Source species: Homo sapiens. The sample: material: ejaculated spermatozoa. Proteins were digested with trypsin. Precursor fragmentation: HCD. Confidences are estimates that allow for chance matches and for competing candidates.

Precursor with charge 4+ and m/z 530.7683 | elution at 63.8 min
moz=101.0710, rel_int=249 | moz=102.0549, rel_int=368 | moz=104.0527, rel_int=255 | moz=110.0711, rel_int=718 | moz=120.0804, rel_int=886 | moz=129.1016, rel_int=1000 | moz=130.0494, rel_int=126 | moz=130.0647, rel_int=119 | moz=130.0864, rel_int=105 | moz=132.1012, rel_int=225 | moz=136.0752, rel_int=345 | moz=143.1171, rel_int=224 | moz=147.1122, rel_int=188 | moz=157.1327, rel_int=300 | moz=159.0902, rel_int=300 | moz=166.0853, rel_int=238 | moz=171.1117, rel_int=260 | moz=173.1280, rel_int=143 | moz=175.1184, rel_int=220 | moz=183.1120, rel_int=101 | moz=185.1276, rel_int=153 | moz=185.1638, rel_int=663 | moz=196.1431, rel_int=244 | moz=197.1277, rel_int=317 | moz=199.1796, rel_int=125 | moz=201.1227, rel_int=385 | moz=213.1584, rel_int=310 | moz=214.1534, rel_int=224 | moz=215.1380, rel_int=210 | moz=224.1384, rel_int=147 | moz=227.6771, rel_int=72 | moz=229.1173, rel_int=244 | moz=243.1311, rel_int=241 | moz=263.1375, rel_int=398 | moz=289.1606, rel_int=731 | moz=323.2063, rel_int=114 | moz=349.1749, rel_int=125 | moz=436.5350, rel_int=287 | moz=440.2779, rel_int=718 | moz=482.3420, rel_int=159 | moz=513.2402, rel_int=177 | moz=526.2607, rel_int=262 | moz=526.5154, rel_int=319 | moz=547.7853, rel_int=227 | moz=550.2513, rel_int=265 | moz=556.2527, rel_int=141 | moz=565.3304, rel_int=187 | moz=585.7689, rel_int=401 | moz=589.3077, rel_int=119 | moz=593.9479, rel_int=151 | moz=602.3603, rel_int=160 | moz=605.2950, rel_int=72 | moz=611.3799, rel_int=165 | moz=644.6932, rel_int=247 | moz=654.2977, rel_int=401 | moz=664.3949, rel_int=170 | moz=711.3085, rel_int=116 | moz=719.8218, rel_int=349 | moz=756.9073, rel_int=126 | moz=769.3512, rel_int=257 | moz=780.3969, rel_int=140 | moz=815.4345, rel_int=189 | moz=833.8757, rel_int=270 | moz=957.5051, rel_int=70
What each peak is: y(1) +R at 175.1184; y(2) +N at 289.1606; y(5)(2+) +RHD at 349.1749; y(9)(2+) at 585.7689; y(10)(2+) +H at 654.2977; y(10)(3+) at 436.5350; y(11)(2+) +M at 719.8218; y(12)(2+) +V at 769.3512; y(12)(3+) at 513.2402; y(13)(2+) +E at 833.8757; y(13)(3+) at 556.2527; y(14)(3+) +L at 593.9479; y(11)-NH3(2+) at 711.3085; b(2)-H2O at 224.1384; b(3)-H2O at 323.2063; b(5)-H2O at 565.3304; b(6)-H2O at 664.3949; a(1) at 101.0710; a(2) at 214.1534; precursor-H2O(4+) at 526.2607; precursor-NH3(4+) at 526.5154; E immonium at 102.0549; M immonium at 104.0527; H immonium at 110.0711
Candidate sequences:
1. QLVLEVMHNLMDRHDNR (99%)
Modifications: none
Molecular formula: C88H146N30O27S2
Precursor mass error: +1.2 ppm
Bonds covered: 9 of 16
Protein: Protein EFR3 homolog A (EFR3A, Q14156)
Protein positions: 477-493
Neutral mass: 2119.044 Da
Residues whose order the peaks leave open: Q1-V3, N9-D12, R13-D15